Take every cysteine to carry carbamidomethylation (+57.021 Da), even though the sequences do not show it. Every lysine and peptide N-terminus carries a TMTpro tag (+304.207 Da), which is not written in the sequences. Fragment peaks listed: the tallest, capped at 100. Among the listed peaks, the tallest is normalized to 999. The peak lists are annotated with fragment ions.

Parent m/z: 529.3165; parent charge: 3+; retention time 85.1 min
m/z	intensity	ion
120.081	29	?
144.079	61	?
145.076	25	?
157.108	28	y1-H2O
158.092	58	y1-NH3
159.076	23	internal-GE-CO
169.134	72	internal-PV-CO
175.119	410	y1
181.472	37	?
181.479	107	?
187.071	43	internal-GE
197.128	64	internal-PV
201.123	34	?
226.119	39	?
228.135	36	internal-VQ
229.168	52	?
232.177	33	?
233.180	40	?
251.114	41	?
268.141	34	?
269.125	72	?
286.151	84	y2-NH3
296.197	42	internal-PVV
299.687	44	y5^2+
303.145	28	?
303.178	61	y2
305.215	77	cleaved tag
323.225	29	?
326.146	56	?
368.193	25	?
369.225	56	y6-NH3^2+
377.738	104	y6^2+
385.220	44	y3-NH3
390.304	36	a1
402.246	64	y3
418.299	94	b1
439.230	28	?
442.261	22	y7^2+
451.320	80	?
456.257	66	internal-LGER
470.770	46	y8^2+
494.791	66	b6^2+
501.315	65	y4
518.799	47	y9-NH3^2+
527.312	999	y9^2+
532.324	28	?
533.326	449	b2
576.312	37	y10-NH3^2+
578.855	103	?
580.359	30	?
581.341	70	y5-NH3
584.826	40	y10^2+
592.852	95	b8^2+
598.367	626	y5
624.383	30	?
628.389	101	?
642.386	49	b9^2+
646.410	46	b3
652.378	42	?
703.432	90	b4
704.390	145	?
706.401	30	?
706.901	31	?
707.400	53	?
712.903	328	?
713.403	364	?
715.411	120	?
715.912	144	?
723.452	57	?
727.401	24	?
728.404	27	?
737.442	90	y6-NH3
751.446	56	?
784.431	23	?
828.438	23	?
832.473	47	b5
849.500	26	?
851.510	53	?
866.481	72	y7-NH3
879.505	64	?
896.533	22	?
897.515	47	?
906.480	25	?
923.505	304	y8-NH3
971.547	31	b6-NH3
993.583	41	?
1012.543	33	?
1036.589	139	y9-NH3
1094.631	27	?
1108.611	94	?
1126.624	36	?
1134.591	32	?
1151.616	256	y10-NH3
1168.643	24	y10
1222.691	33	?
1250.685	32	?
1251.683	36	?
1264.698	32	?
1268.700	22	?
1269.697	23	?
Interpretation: IDLGERPVVQR (99%)
Elemental formula: C63[13C]7H121N19[15N]2O20; Theoretical neutral mass: 1584.9272 Da; Mass error: +0.3 ppm; Matched intensity: 61%; Bond coverage: 10 of 10; Residues the ladder does not order: none

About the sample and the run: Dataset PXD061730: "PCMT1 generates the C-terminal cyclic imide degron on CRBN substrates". The study's record names Homo sapiens and Mus musculus. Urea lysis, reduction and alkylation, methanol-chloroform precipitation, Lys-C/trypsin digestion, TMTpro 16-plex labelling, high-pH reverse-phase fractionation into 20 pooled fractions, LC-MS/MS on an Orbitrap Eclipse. Sample details: run type: fraction series; material: hippocampus; tmt channels: wild type and Crbn knockout mice (4 each); fraction: 7. Protein cleavage by trypsin. Instrument and fragmentation method: Orbitrap Eclipse, HCD.